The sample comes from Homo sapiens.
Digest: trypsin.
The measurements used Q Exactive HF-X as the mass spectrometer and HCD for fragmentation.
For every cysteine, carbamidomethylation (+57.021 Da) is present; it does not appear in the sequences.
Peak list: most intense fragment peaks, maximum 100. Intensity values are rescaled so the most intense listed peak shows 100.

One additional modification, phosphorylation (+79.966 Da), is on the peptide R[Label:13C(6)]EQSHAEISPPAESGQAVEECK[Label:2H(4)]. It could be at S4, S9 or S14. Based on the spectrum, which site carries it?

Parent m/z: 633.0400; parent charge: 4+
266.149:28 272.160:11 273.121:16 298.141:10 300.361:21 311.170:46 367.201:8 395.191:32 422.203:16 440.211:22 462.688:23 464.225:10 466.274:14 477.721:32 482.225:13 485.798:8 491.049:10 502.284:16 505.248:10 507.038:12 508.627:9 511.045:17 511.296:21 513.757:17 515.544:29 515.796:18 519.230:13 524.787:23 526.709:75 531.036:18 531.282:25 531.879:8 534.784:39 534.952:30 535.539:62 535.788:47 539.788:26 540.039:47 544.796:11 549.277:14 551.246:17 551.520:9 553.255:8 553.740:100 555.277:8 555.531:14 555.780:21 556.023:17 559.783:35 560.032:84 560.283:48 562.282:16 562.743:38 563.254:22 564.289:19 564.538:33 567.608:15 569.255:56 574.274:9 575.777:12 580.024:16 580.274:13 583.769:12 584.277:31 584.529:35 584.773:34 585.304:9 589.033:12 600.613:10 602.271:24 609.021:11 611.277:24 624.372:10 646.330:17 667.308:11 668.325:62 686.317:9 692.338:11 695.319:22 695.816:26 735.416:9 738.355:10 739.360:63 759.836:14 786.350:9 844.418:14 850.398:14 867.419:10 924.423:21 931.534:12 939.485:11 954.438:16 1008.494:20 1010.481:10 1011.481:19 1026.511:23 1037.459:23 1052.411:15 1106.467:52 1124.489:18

ion(s): b7++ at 462.688, b8++ at 519.230 and b8 at 1037.459 | fits: S4 | does not fit: S9. For b9++ at 562.743, b10++ at 611.277 and b8 at 1037.459, S4 gives a match and placement on S14 gives none. The modified site is S4, giving R[Label:13C(6)]EQS[Phospho]HAEISPPAESGQAVEECK[Label:2H(4)].

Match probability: 98%
Annotated peaks:
m/z 311.170: y2
m/z 440.211: y3
m/z 569.255: y4
m/z 668.325: y5
m/z 739.360: y6
m/z 867.419: y7
m/z 1011.481: y9
m/z 462.688: b7++
m/z 1037.459: b8
m/z 519.230: b8++
m/z 1124.489: b9
m/z 562.743: b9++
m/z 611.277: b10++
m/z 695.319: b12++
m/z 759.836: b13++
m/z 422.203: y3-H2O
m/z 551.246: y4-H2O
m/z 850.398: y7-NH3
m/z 939.485: b8-H3PO4
m/z 1026.511: b9-H3PO4
m/z 1106.467: b9-H2O
m/z 513.757: b9-H3PO4++
m/z 553.740: b9-H2O++
m/z 562.282: b10-H3PO4++
m/z 602.271: b10-H2O++
m/z 646.330: b12-H3PO4++
m/z 686.317: b12-H2O++
m/z 266.149: PPA internal
m/z 273.121: SGQ internal
m/z 298.141: PAE internal
m/z 395.191: PPAE internal
m/z 482.225: PPAES internal
m/z 695.816: b12++ M+1